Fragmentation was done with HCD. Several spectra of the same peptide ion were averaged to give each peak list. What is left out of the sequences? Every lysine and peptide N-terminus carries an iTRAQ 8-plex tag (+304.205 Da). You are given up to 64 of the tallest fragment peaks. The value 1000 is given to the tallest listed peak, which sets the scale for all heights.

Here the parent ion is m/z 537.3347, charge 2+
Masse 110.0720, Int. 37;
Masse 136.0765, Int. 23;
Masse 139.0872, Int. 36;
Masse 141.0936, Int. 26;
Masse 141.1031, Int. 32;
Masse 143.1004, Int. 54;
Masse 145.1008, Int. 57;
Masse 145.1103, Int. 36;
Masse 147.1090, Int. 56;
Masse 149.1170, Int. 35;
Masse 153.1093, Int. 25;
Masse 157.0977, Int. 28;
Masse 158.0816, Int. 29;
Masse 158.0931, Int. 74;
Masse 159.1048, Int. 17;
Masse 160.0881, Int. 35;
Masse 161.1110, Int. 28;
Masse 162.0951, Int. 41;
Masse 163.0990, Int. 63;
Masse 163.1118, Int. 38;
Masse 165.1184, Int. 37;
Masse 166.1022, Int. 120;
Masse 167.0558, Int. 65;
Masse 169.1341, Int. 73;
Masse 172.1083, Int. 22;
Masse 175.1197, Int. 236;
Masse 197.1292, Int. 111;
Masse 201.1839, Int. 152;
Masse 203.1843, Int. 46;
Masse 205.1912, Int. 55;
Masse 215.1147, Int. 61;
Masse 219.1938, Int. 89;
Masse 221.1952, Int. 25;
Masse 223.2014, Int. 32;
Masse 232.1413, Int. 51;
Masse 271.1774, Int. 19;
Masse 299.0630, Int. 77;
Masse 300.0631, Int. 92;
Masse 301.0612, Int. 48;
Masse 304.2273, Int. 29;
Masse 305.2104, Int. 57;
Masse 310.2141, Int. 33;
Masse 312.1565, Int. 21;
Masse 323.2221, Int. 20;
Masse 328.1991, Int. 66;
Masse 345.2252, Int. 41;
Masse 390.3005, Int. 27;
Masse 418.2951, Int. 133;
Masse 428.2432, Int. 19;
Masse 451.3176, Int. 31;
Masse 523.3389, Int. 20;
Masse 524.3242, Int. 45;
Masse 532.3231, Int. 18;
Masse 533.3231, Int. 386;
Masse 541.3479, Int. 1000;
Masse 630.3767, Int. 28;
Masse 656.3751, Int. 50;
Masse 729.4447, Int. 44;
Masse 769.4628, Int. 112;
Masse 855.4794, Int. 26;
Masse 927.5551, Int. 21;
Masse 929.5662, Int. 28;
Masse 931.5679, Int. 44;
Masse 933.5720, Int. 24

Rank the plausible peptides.
LDPVIGR
P(correct): 99%

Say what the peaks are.
541.3479 [y(5)], 533.3231 [b(2)], 175.1197 [y(1)], 418.2951 [b(1)], 197.1292 [int. PV], 158.0931 [y(1)-NH3], 169.1341 [int. PV-CO], 328.1991 [y(3)-NH3], 215.1147 [y(2)-NH3], 305.2104 [cleaved tag], 232.1413 [y(2)], 656.3751 [y(6)], 524.3242 [y(5)-NH3], 729.4447 [b(4)], 345.2252 [y(3)], 310.2141 [int. PVI], 630.3767 [b(3)], 390.3005 [a(1)], 312.1565 [int. DPV], 271.1774 [y(5) 2+]

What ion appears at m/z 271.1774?
m/z 271.1774 is assigned as y(5) 2+, that is, the last 5 residues (PVIGR), charge 2+.